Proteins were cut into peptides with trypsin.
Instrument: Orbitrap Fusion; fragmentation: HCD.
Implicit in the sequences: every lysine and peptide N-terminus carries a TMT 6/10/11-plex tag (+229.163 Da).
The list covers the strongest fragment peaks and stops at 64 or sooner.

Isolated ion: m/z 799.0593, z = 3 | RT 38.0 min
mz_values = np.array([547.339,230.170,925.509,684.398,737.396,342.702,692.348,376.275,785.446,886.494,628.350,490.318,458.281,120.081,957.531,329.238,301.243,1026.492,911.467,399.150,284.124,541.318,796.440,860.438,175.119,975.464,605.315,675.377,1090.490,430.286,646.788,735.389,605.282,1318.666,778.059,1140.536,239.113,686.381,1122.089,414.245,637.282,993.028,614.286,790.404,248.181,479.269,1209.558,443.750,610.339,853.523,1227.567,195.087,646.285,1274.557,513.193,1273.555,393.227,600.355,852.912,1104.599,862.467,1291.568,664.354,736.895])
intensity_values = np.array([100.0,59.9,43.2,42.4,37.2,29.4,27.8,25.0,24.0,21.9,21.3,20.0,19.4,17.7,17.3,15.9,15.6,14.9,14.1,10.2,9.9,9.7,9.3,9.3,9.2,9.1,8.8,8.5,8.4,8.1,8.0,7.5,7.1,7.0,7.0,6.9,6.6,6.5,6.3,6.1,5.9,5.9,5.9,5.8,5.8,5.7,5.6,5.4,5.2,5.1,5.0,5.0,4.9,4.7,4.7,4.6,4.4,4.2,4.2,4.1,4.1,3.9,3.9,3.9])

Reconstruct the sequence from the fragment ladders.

The neutral mass calculated from the precursor m/z 799.0593 and charge 3+ is 2394.156 Da.

The y-ion series, read from the C-terminus, with a start of 19.018 (water plus a proton):
y1 376.275: +357.257 = K(+229.16)
y2 490.318: +114.043 = N
y3 547.339: +57.021 = G
y4 684.398: +137.059 = H
y5 785.446: +101.048 = T
y6 886.494: +101.048 = T
y7 957.531: +71.037 = A
y8 1104.599: +147.068 = F
Between the last y ion and the whole peptide (MH+): 1290.56 = an unassigned stretch

Reading from the N-terminal end, the b series starts at a proton (1.007):
b1 329.238: +328.231 = V with the terminal +229.16
b2 458.281: +129.043 = E
b3 605.315: +147.034 = M(+15.99)
b4 692.348: +87.033 = S
b6 860.438: +168.090 = a gap (could be A + P, in either order)
b7 975.464: +115.026 = D
b8 1090.490: +115.026 = D
b10 1291.568: +201.078 = a gap (could be N + S, in either order)

From these steps alone: VEM[Oxidation]S{168.090}DD{201.078}FATTHGNK.

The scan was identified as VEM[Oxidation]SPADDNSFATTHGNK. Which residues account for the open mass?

168.090 = PA (calculated 168.090)
201.078 = NS (calculated 201.075)
Whole peptide: calculated 2394.153 Da, measured 2394.156.

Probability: 0.99
Peaks accounted for: 120.081 (imm. F), 195.087 (HG internal), 230.170 (tag ion), 239.113 (TH internal), 284.124 (PAD internal), 301.243 (a1), 329.238 (b1), 342.702 (y4++), 376.275 (y1), 393.227 (y5++), 399.150 (PADD internal), 430.286 (a2), 443.750 (y6++), 458.281 (b2), 479.269 (y7++), 490.318 (y2), 513.193 (PADDN internal), 541.318 (b3-CH4SO), 547.339 (y3), 605.315 (b3), 628.350 (b4-CH4SO), 664.354 (a4), 684.398 (y4), 692.348 (b4), 785.446 (y5), 796.440 (b6-CH4SO), 860.438 (b6), 886.494 (y6), 911.467 (b7-CH4SO), 957.531 (y7), 975.464 (b7), 1026.492 (b8-CH4SO), 1090.490 (b8), 1104.599 (y8), 1140.536 (b9-CH4SO), 1227.567 (b10-CH4SO), 1273.555 (b10-H2O), 1274.557 (b10-H2O M+1), 1291.568 (b10)